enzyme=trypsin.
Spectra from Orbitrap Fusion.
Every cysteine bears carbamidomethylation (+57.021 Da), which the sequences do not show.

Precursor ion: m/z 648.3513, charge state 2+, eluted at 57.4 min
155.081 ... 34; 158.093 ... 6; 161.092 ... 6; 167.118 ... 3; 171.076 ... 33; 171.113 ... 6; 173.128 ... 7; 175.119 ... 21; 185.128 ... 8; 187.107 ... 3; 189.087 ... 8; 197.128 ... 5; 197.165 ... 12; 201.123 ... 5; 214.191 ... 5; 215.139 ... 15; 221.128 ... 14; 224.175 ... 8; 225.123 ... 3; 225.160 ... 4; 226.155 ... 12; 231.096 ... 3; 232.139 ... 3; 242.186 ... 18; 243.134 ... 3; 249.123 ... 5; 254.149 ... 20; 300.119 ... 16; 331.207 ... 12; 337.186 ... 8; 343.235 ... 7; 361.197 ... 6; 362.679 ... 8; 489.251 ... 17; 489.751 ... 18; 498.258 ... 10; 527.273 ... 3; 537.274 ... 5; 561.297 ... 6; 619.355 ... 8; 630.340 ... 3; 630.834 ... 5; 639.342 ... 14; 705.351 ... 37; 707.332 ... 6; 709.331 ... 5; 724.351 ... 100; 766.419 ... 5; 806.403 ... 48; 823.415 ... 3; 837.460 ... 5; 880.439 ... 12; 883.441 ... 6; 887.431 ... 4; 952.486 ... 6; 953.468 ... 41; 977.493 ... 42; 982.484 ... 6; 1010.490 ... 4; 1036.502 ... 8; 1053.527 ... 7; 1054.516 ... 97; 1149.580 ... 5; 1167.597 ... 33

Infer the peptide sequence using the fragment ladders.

For precursor m/z 648.3513 and charge 2+: neutral mass 1294.688 Da.

Reading the y ions from the C-terminus, with water plus a proton (19.018) as the start:
y1 175.119: +156.101 = R
y2 232.139: +57.020 = G
y3 331.207: +99.068 = V
y5 561.297: +230.090 = a gap that could be E + T, or M + V
y7 705.351: +144.054 = a gap that could be G + S
y8 806.403: +101.052 = T
y9 953.468: +147.065 = F
y10 1054.516: +101.048 = T
y11 1167.597: +113.081 = L/I
MH+ exceeds the last y ion by 128.10, corresponding to K

b ladder, starting at 1.007 for a proton, read from the N-terminus:
b2 242.186: +241.179 = a gap that could be K + L/I
b3 343.235: +101.049 = T

Combined: KLTFT{144.054}{230.090}VGR. These steps give only the mass of each gap. Each L may be isoleucine.

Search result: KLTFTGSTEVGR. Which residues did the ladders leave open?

144.054 = GS (calculated 144.053)
230.090 = TE (calculated 230.090)
The peptide's calculated mass is 1294.688 Da.

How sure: 99%
Explained peaks:
mz,ion
175.119,y1
232.139,y2
331.207,y3
561.297,y5
705.351,y7
806.403,y8
953.468,y9
1054.516,y10
1167.597,y11
242.186,b2
343.235,b3
158.093,y1-NH3
1036.502,y10-H2O
1149.580,y11-H2O
224.175,b2-H2O
225.160,b2-NH3
214.191,a2
639.342,p-H2O 2+
197.128,internal-LT-H2O
215.139,internal-LT
221.128,internal-TF-CO
231.096,internal-TE
249.123,internal-TF
Probably mixed in: STEPGVPEHWR, charge 2, m/z 647.81; its peaks: b2 189.087, y2 361.197, y3 498.258, y5 724.351, y6 823.415, y7 880.439, y8 977.493